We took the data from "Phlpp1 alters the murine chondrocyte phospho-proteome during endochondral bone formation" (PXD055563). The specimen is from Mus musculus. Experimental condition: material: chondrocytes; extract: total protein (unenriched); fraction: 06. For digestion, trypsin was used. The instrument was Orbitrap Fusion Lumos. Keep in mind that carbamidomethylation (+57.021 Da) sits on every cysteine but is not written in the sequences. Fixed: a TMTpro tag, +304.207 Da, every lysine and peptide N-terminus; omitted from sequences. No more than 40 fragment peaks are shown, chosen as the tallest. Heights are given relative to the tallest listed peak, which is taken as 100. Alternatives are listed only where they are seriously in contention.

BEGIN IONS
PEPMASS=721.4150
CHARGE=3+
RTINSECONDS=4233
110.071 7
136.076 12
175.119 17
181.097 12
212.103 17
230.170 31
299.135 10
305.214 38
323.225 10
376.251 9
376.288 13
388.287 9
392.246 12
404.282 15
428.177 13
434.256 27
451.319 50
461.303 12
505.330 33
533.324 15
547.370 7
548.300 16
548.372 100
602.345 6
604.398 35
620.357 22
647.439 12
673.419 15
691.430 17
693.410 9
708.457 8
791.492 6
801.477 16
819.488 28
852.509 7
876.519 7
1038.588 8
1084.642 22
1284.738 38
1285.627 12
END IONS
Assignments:
- PN internal, 212.103
- PNS internal, 299.135
- cleaved tag, 305.214
- b1+, 392.246
- PNSE internal, 428.177
- y1+, 451.319
- b2+, 505.330
- y2+, 548.372
- b3+, 604.398
- y3+, 647.439
- b4-H2O+, 673.419
- b4+, 691.430
- a5+, 791.492
- b5-H2O+, 801.477
- b5+, 819.488
Best candidate: SLVSQPTAPNSEVPK
Confidence in the match: secure, 99%
Modified residues: only the fixed ones; Theoretical neutral mass: 2161.2240 Da; Mass error: -0.4 ppm; Intensity explained: 53%; Bond coverage: 8 of 14; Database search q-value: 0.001; Source protein: FERM, ARHGEF and pleckstrin domain-containing protein 1 (Farp1, F8VPU2); Location: 373-387; Measured neutral mass: 2161.223 Da; Order not shown by the fragments: P6-E12